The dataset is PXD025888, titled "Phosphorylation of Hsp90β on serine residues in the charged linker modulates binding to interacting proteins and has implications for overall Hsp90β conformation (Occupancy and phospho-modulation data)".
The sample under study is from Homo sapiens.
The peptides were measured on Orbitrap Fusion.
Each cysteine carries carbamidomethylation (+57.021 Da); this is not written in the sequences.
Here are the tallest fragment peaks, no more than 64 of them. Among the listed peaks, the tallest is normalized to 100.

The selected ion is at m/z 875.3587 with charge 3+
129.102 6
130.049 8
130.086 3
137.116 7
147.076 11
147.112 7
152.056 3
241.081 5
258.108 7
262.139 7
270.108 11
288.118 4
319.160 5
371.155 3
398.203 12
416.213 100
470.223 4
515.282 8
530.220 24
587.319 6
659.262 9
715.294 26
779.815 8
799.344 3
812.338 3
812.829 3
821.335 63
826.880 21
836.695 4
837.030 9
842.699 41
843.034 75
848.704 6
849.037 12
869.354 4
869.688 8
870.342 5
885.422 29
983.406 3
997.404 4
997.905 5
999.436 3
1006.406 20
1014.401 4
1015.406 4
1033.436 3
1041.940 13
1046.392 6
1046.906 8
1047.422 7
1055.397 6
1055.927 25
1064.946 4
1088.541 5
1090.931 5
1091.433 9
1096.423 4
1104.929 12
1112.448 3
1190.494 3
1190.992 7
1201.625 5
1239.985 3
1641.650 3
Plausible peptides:
* REEDEPEERSGDET[Phospho]PGSEVPGDK (confidence 98%)
Chemical formula: C101H159N30O50P
Calculated monoisotopic mass: 2623.0559 Da
Precursor error: -0.6 ppm
Share of listed intensity explained: 72%
Cleavages seen: 11 of 22
Protein: Heterogeneous nuclear ribonucleoprotein U-like protein 2 (HNRNPUL2, Q1KMD3)
Residues: 152-174
Neutral mass: 2623.054 Da
Peaks accounted for: y4 = 416.213 | prec-H3PO4(3+) 13C = 843.034 | b14-H3PO4(2+) = 821.335 | prec-H3PO4(3+) = 842.699 | y9 = 885.422 | b12(2+) = 715.294 | b4 = 530.220 | b18-H3PO4(2+) = 1006.406 | b19(2+) = 1104.929 | y4-H2O = 398.203 | PGD internal = 270.108 | b5 = 659.262 | y5 = 515.282 | prec-NH3(3+) = 869.688 | b18-H2O(2+) 13C = 1046.906 | b13(2+) = 779.815 | b22-H3PO4(2+) 13C = 1190.992 | y1 = 147.112 | y2 = 262.139 | b18-H2O(2+) 13C2 = 1047.422 | b18(2+) = 1055.397 | b18-H2O(2+) = 1046.392 | y1-H2O = 129.102 | y3 = 319.160 | b19-NH3(2+) = 1096.423 | PGSEV internal = 470.223 | prec-H2O(3+) = 869.354 | b8 13C = 1015.406 | b8 = 1014.401 | y1-NH3 = 130.086 | y18(2+) = 983.406 | b22-H3PO4(2+) = 1190.494 | b14-H3PO4 = 1641.650 | PGSE internal = 371.155